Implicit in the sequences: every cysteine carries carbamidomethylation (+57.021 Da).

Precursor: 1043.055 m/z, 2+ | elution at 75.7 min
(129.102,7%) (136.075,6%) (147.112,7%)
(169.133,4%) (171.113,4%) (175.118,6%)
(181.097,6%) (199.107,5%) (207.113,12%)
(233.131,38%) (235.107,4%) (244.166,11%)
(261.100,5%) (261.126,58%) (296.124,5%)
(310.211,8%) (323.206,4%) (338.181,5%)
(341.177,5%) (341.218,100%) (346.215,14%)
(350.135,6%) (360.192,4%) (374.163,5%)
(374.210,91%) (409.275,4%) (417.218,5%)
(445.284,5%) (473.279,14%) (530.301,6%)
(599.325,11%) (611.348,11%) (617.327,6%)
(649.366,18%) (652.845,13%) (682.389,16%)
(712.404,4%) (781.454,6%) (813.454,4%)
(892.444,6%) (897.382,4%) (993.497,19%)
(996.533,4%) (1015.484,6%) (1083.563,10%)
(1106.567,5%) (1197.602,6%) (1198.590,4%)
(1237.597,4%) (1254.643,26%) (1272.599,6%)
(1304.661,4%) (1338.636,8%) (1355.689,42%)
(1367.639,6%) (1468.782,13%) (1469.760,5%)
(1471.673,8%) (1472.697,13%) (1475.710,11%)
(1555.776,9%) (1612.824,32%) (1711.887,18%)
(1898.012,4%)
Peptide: M(+15.99)IIVGSITGNSNTVAGNVPPK (prob. 99%)
Mods: oxidation on M1
Chemical formula: C89H153N25O30S
Calculated mass: 2084.0936 Da
Intensity explained: 72%
Protein match: NADPH-protochlorophyllide oxidoreductase (AXG93_3825s1070, A0A176W842)
Protein positions: 224-244
Observed mass: 2084.095 Da
Explained peaks: y3 = 341.218; b3 = 374.210; b2 = 261.126; y14 = 1355.689; a2 = 233.131; y17 = 1612.824; y13 = 1254.643; y18 = 1711.887; y7 = 682.389; b4 = 473.279; a3 = 346.215; y15 = 1468.782; y12²⁺ = 599.325; y6 = 611.348; y2 = 244.166; y11 = 1083.563; b3-CH4SO = 310.211; y1 = 147.112; y1-H2O = 129.102; y12 = 1197.602; b6 = 617.327; b5 = 530.301; y8 = 781.454; a4 = 445.284; y10 = 996.533; y3-H2O = 323.206; b8-H2O = 813.454; b13 = 1304.661; b7-H2O = 712.404; y13-NH3 = 1237.597; internal-VA = 171.113

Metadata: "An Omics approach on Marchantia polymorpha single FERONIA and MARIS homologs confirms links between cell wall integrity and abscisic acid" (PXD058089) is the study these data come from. Derived from Marchantia polymorpha. Recorded for this sample: run type: fraction series; material: thallus with rhizoids; pooled conditions: Tak-1, Tak-2, Mpfer-1, Mpmri-1; extract: strong cation exchange fractionation; fraction: SCX fraction 5. The digestion used trypsin. Instrument: Q Exactive Plus (fragmentation by HCD).